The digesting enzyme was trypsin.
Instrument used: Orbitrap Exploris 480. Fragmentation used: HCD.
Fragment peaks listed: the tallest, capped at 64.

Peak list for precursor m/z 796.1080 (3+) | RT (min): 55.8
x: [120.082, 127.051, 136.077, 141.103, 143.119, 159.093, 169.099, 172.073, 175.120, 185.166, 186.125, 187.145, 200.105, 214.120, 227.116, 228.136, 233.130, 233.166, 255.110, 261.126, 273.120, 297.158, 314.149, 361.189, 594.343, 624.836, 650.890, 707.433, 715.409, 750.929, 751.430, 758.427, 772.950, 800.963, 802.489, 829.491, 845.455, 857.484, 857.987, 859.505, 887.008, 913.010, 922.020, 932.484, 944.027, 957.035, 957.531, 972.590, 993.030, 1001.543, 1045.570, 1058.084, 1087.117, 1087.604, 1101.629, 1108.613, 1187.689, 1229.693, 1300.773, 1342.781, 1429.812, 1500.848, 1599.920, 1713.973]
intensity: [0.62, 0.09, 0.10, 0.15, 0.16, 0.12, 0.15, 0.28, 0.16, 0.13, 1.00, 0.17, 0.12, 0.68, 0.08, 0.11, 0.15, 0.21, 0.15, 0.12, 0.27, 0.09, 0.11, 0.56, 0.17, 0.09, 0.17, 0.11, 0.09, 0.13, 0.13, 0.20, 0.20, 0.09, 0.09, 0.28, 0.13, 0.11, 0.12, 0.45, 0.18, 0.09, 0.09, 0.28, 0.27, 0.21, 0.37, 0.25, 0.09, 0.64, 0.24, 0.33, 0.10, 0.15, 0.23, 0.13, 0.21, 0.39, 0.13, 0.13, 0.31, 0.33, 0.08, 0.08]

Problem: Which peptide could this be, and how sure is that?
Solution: NVFIAQNVASLQELGGSEKLLR
Confidence: 99%

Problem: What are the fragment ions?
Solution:
120.082,Imm-F
175.120,y1
186.125,a2
200.105,int. AQ
214.120,b2
228.136,int. LGG
314.149,int. AQN
361.189,b3
715.409,y13++
750.929,y14++
751.430,y14++ 13C
802.489,y7
857.484,y16++
857.987,y16++ 13C
859.505,y8
957.035,y18++
957.531,b9
972.590,y9
1087.117,y20++
1101.629,y10
1229.693,y11
1342.781,y12
1429.812,y13
1500.848,y14
1599.920,y15
1713.973,y16

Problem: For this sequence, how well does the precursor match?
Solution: theoretical_mz=796.1078; error=+0.2 ppm.

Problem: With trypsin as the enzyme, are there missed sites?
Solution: Yes, 1; the enzyme did not cut after K19.